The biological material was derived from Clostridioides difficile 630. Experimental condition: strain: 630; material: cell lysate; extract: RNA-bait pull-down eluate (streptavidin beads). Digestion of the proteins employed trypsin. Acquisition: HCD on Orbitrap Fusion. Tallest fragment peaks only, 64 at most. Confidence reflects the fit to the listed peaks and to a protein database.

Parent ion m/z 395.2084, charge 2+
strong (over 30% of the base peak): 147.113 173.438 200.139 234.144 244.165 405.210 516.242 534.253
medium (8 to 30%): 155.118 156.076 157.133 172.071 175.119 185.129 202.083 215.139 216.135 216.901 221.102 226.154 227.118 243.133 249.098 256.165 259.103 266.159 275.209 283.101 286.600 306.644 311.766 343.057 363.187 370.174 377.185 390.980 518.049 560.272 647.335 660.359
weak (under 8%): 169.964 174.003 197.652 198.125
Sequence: AALEGNSK
Estimated confidence: almost certain, 98%
Also possible: nothing close
Mods: none | Chemical formula: C32H56N10O13 | Error: -0.7 ppm | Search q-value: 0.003 | From protein: Cell wall binding protein cwp2 (cwp2, Q183M5) | Protein positions: 315-322
Identified fragments:
* 534.253 = y5
* 405.210 = y4
* 234.144 = y2
* 147.113 = y1
* 516.242 = y5-H2O
* 647.335 = y6
* 216.135 = y2-H2O
* 256.165 = b3
* 259.103 = internal GNS